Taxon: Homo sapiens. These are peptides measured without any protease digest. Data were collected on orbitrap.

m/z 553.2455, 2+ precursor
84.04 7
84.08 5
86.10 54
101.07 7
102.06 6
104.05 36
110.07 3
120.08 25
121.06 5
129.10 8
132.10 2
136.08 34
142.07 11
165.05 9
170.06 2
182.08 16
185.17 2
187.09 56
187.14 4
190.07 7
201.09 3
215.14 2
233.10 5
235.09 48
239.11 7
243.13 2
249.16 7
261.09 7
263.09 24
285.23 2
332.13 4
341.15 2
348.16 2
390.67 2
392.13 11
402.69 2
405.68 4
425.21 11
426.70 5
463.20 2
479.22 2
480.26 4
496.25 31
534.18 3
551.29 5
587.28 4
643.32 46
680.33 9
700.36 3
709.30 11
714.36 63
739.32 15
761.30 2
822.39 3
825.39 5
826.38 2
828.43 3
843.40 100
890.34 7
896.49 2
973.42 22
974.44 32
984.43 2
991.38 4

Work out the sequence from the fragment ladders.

At charge 2+, a precursor m/z of 553.2455 gives a neutral mass of 1104.476 Da.

The y ions, taken from the C-terminus, build up from water plus a proton (19.018):
y1 182.08: +163.06 = Y
y3 425.21: +243.13 = a gap that may be D + K, or R + S (this step gives no order)
y4 496.25: +71.04 = A
y5 643.32: +147.07 = F
y6 714.36: +71.04 = A
y7 843.40: +129.04 = E
y8 974.44: +131.04 = M
Gap between the last y ion and the whole peptide (MH+): 131.04 = M

In the b series, reading runs from the N-terminus and begins at a proton (1.007):
b2 263.09: +262.08 = a gap that may be D + F, or M + M (this step gives no order)
b3 392.13: +129.04 = E

These singly charged ions give only part of the sequence: MMEAFA[gap 243.13]Y.

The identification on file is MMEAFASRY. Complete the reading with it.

243.13 = SR (calculated 243.133)
Calculated mass 1104.473 Da; observed 1104.476 Da.

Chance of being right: 99%
Fragment annotation:
mz,ion
84.04,imm(E-H2O)
102.06,imm(E)
104.05,imm(M)
120.08,imm(F)
136.08,imm(Y)
182.08,y1
201.09,internal-EA
233.10,internal-ME-CO
235.09,a2
261.09,internal-ME
263.09,b2
332.13,internal-MEA
348.16,internal-EAF
392.13,b3
425.21,y3
479.22,y4-NH3
496.25,y4
643.32,y5
714.36,y6
825.39,y7-H2O
843.40,y7
974.44,y8